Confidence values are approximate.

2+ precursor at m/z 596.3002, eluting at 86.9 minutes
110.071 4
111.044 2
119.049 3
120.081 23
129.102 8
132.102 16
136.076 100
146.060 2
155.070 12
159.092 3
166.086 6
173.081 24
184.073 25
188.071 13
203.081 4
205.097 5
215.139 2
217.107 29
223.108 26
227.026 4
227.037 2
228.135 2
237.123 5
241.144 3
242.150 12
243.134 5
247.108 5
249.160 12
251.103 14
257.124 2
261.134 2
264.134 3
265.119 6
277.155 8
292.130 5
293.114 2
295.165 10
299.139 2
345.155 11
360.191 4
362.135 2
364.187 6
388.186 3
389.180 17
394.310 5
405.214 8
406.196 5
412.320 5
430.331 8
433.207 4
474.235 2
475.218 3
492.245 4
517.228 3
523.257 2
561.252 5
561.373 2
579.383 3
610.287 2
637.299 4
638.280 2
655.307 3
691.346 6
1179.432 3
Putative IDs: {"SYLQYLEYL": 0.99}
PTMs: none
Backbone bonds with an ion: 6 of 8
Source protein: Protein arginine N-methyltransferase 5 (PRMT5, O14744)
Location: 279-287
Organism: Homo sapiens
Precursor neutral mass: 1190.586 Da
Peaks accounted for:
y1	132.102
imm. Y	136.076
a2	223.108
b2	251.103
y2-H2O	277.155
y2	295.165
b3	364.187
YLQ internal	405.214
y3-H2O	406.196
b4-H2O	474.235
b4-NH3	475.218
b4	492.245
b5-H2O	637.299
b5-NH3	638.280
b5	655.307

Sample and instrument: This one is from Homo sapiens. Conditions of this sample: material: lung tumor tissue; clinical group: non-small cell lung carcinoma; extract: MHC class I immunoprecipitation (W6/32), eluted peptides. Which protease was used? None; the peptides were measured undigested. Recorded on orbitrap.